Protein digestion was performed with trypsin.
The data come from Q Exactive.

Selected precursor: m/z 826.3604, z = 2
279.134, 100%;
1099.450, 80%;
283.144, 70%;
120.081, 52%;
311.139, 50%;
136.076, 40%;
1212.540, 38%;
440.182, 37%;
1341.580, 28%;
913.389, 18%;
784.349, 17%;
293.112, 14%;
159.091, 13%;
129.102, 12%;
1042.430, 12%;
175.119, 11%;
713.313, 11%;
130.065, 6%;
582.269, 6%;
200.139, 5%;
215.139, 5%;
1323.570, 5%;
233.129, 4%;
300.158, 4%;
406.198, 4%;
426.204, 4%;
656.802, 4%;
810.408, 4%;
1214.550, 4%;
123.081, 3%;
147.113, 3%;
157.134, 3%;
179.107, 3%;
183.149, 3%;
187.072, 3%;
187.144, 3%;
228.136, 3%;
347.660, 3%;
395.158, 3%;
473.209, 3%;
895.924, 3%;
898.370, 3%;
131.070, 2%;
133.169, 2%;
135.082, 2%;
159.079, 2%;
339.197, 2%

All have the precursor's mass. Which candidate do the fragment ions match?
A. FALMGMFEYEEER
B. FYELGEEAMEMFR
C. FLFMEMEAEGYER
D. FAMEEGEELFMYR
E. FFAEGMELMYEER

FYELGEEAMEMFR, option B.

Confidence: near certain, 99%
Annotated peaks: 120.081 [imm. F], 136.076 [imm. Y], 175.119 [y1], 187.072 [internal-GE], 283.144 [a2], 293.112 [internal-YE], 300.158 [internal-ELG], 311.139 [b2], 406.198 [internal-YEL], 440.182 [b3], 582.269 [y4], 713.313 [y5], 784.349 [y6], 913.389 [y7], 1042.430 [y8], 1099.450 [y9], 1212.540 [y10], 1323.570 [y11-H2O], 1341.580 [y11]